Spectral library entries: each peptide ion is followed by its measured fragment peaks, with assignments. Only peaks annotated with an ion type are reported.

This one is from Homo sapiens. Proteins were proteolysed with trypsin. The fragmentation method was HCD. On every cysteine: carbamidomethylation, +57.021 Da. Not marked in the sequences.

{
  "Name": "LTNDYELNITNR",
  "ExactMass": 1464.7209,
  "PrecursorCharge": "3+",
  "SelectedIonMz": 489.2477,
  "ions": [[136.076, 264, "imm(Y)"], [175.119, 256, "y1"], [187.144, 126, "a2"], [197.129, 57, "b2-18"], [200.139, 65, "int(LN-28)"], [215.140, 121, "b2"], [216.098, 65, "int(TN)"], [228.135, 124, "int(LN)"], [230.078, 45, "int(ND)"], [272.136, 61, "y2-17"], [289.162, 219, "y2"], [293.114, 66, "int(YE)"], [311.172, 42, "b3-18"], [331.126, 115, "int(TND)"], [372.197, 42, "y3-18"], [373.183, 63, "y3-17"], [390.210, 1000, "y3"], [393.141, 46, "int(NDY)"], [406.196, 55, "int(YEL)"], [444.206, 205, "b4"], [503.294, 553, "y4"], [600.314, 284, "y5-17"], [617.336, 743, "y5"], [713.391, 119, "y6-17"], [718.308, 53, "b6-18"], [719.293, 63, "b6-17"], [730.419, 137, "y6"], [736.317, 128, "b6"], [859.465, 42, "y7"]]
}
Certainty: confident

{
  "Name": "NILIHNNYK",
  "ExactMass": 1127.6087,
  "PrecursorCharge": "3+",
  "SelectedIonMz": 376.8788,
  "ions": [[110.072, 311, "imm(H)"], [129.103, 328, "y1-18"], [130.087, 177, "y1-17"], [136.077, 266, "imm(Y)"], [147.114, 245, "y1"], [199.182, 411, "int(IL-28)"], [200.141, 598, "a2"], [227.177, 91, "int(IL)"], [228.135, 58, "b2"], [229.095, 60, "int(NN)"], [251.151, 112, "int(IH)"], [252.111, 72, "int(HN)"], [301.169, 57, "y7^3+"], [310.178, 98, "y2"], [329.652, 44, "y5-17^2+"], [338.166, 1000, "y5^2+"], [364.236, 73, "int(LIH)"], [366.155, 59, "int(HNN)"], [386.195, 40, "y6-17^2+"], [392.159, 37, "int(NNY)"], [394.708, 682, "y6^2+"], [424.222, 102, "y3"], [451.251, 305, "y7^2+"], [521.238, 68, "y4-17"], [529.217, 77, "int(HNNY)"], [538.265, 385, "y4"], [658.296, 56, "y5-17"], [675.325, 557, "y5"], [788.410, 94, "y6"]]
}
Certainty: confident